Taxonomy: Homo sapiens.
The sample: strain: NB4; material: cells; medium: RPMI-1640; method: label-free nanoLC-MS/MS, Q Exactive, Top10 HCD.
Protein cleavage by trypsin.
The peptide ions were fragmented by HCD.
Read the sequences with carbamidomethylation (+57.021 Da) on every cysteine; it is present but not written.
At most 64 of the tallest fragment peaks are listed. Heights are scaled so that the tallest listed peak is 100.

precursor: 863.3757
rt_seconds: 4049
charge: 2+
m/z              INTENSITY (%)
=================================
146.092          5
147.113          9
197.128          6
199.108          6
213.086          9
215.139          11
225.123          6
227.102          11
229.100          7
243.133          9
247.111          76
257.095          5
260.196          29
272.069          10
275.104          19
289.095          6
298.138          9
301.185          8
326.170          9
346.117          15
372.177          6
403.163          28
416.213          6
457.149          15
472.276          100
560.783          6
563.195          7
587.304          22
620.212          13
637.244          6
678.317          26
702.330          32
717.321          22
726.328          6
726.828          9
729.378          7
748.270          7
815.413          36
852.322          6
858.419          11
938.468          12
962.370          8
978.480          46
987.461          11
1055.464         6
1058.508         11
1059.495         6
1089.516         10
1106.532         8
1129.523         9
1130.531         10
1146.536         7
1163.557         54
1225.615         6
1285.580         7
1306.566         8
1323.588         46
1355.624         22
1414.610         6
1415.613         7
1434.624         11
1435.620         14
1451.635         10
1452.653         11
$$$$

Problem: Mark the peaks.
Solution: y4 at 472.276 | y10 at 1163.557 | y11 at 1323.588 | y8 at 978.480 | y7 at 815.413 | y6 at 702.330 | y2 at 260.196 | b3 at 403.163 | y5 at 587.304 | internal-CGQ at 346.117 | y12-NH3 at 1435.620 | b5 at 620.212 | internal-IQ[Deamidated]-CO at 215.139 | y12-H2O at 1434.624 | y9-NH3 at 1089.516 | internal-IQ[Deamidated] at 243.133 | y1 at 147.113 | internal-PDL at 326.170 | internal-DP at 213.086 | y9 at 1106.532 | y11-NH3 at 1306.566 | b6 at 748.270 | b4 at 563.195 | y10-NH3 at 1146.536

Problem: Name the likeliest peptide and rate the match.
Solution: CIQ[Deamidated]CGQYLDDPDLK, 0.99

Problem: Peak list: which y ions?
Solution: y1, y2, y4, y5, y6, y7, y8, y9, y10 and y11.

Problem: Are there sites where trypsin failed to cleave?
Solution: No.